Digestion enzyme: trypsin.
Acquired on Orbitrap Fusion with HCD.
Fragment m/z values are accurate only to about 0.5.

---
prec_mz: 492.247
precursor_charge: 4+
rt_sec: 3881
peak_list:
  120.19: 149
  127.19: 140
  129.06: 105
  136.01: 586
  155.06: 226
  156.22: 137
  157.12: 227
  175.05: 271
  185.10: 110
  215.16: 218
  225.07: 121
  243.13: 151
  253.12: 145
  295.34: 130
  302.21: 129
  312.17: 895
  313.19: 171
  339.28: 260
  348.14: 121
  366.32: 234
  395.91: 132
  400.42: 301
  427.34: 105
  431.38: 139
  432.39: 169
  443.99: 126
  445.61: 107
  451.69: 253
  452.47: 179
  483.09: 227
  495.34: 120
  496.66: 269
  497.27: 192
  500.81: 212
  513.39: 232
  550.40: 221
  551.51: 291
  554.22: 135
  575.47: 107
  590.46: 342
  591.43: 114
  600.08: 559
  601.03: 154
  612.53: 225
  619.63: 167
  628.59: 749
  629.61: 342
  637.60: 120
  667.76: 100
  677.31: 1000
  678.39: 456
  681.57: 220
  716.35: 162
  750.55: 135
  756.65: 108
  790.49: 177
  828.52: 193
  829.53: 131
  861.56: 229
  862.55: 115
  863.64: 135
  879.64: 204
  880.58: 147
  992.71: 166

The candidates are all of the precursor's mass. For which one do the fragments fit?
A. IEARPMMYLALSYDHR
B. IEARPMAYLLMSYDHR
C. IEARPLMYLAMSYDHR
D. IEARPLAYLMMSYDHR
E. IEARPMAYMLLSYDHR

Selected: A, IEARPMMYLALSYDHR. The b and y ions that match come to 18 for A, 12 for B, 15 for C, 12 for D and 16 for E.

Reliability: 99%
Ion assignments:
175.05 → y1
312.17 → y2
427.34 → y3
590.46 → y4
677.31 → y5
339.28 → y5++
790.49 → y6
395.91 → y6++
861.56 → y7
431.38 → y7++
243.13 → b2
496.66 → b8++
225.07 → b2-H2O
550.40 → b5-NH3
215.16 → a2
136.01 → imm(Y)
591.43 → y4 M+1
678.39 → y5 M+1